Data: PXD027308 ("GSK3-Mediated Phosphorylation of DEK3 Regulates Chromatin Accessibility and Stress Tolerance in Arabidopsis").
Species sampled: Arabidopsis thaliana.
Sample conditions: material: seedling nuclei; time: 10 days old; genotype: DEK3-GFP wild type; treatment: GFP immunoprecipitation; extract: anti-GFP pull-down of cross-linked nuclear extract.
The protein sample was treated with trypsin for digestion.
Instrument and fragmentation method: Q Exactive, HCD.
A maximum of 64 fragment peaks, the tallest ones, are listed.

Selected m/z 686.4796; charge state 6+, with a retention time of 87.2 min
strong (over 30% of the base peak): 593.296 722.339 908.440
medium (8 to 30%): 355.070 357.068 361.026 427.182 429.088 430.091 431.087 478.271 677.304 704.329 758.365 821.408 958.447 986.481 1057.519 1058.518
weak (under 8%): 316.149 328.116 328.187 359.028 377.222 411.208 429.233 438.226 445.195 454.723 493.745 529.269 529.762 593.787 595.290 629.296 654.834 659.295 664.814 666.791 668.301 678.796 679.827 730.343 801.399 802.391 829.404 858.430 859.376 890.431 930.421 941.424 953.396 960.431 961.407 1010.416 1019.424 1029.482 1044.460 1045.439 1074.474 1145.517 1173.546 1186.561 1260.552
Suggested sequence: VEVTKDEGQAEATNMDEDADGKKEQTDDGVSVEDTVMK - highly likely, 90%
PTMs: none | Elemental formula: C165H269N45O73S2 | Monoisotopic mass: 4112.8162 Da | Matched intensity: 53% | Bond coverage: 15 of 37 | Stretches of unproven order: V1-V3, K5-E7, N14-V30, V36-K38
What each peak is:
internal-SVE: 316.149
b3: 328.187
y3: 377.222
y7++: 411.208
b4: 429.233
internal-VEDT: 445.195
y8++: 454.723
y4: 478.271
b9++: 493.745
y5: 593.296
b11++: 593.787
b12++: 629.296
b13++: 679.827
y6-H2O: 704.329
y6: 722.339
b7: 801.399
y7: 821.408
b8: 858.430
y8-H2O: 890.431
y8: 908.440
b9: 986.481
b10: 1057.519
b10 M+1: 1058.518
b11: 1186.561